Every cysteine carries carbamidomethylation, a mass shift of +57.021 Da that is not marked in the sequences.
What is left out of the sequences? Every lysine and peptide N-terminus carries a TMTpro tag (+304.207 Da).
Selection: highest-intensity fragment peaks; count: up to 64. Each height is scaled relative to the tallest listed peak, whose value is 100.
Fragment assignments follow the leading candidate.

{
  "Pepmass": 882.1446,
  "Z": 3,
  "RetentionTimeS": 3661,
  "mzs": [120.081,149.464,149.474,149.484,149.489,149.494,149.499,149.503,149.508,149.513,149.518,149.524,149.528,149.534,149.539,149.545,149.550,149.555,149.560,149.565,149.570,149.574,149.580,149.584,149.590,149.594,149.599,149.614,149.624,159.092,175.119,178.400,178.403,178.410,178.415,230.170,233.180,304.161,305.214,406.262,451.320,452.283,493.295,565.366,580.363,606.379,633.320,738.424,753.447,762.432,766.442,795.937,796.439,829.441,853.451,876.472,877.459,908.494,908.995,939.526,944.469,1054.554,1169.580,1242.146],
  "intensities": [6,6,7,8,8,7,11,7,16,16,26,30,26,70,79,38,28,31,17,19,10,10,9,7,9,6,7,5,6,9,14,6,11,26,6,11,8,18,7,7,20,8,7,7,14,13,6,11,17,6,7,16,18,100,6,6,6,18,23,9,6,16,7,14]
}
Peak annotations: y7 = 829.44, b10^2 isotope = 909.00, y2 = 304.16, y11^2 isotope = 796.44, b10^2 = 908.49, b4 = 753.45, b6 = 1054.55, y11^2 = 795.94, y1 = 175.12, b3 = 606.38, y10^2 = 738.42, Imm-W = 159.09, b5 = 939.53, b7 = 1169.58, b2 = 493.30, b1 = 406.26, tag ion = 305.21, internal N(deam)DVK = 762.43, y12^2 = 853.45, y5 = 633.32, Imm-F = 120.08, prec-NH3^3 = 876.47, y8 = 944.47
Interpretation: TSIFWN(deam)DVKDPVSIEER [very strong, 99%]
PTMs: deamidation on N6; Formula: C107[13C]14H188N24[15N]4O37; Calculated monoisotopic mass: 2643.4041 Da; Matched intensity: 34%; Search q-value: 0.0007; Order not fixed by the main ion series: V8-K9, P11-V12, S13-E15

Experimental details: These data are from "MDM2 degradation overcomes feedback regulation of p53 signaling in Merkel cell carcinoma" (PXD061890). The sample was prepared from Homo sapiens. The study tests whether degrading MDM2 (KTX-049, KT-253) activates p53 more potently than inhibiting it (DS-3032) in Merkel cell carcinoma. In this dataset, virus-positive MCC cell lines MKL-1 and WaGa were treated in triplicate with DMSO, KTX-049 or DS-3032 for 1 or 24 h. Their proteomes were profiled by TMT multiplexing, with each run being one fraction of a cell-line plex. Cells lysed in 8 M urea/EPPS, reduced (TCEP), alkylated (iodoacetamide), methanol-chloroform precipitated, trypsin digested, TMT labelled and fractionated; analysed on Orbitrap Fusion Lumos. Digest: trypsin. The peptide ions were fragmented by HCD; the mass spectrometer was Orbitrap Fusion Lumos.